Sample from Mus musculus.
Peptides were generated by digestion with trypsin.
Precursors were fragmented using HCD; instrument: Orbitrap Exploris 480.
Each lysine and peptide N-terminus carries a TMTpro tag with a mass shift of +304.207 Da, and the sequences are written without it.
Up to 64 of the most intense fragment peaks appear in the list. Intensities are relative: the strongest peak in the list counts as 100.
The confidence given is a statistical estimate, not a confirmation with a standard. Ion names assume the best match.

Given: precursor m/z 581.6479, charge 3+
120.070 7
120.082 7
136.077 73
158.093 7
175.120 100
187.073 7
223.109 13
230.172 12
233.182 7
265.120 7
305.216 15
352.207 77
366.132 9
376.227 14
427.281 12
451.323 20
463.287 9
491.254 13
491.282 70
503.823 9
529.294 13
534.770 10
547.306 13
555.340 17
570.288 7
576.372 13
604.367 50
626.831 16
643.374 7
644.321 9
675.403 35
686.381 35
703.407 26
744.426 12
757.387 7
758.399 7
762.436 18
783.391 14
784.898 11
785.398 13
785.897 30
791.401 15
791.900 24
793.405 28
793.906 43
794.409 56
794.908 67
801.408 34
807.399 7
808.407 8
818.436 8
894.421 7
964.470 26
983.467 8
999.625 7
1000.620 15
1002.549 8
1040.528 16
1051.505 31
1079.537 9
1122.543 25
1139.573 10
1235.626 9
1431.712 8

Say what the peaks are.
175.120 (y1); 703.407 (y5); 352.207 (y5++); 818.436 (y6); 491.254 (y7++); 534.770 (y8++); 1139.573 (y9); 570.288 (y9++); 626.831 (y10++); 491.282 (b2); 604.367 (b3); 675.403 (b4); 762.436 (b5); 1040.528 (b7); 158.093 (y1-NH3); 427.281 (y3-NH3); 555.340 (y4-NH3); 686.381 (y5-NH3); 801.408 (y6-NH3); 964.470 (y7-NH3); 1051.505 (y8-NH3); 1122.543 (y9-NH3); 1235.626 (y10-NH3); 744.426 (b5-H2O); 463.287 (a2); 576.372 (a3); 366.132 (internal SYD); 529.294 (internal MQLR); 136.077 (imm Y); 305.216 (cleaved tag)

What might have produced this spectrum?
1. GELASYDMQLRR [99%]

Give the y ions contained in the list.
y1, y5, y6, y7, y8, y9 and y10.

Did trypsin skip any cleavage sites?
No cut occurred after R11, so the count is 1.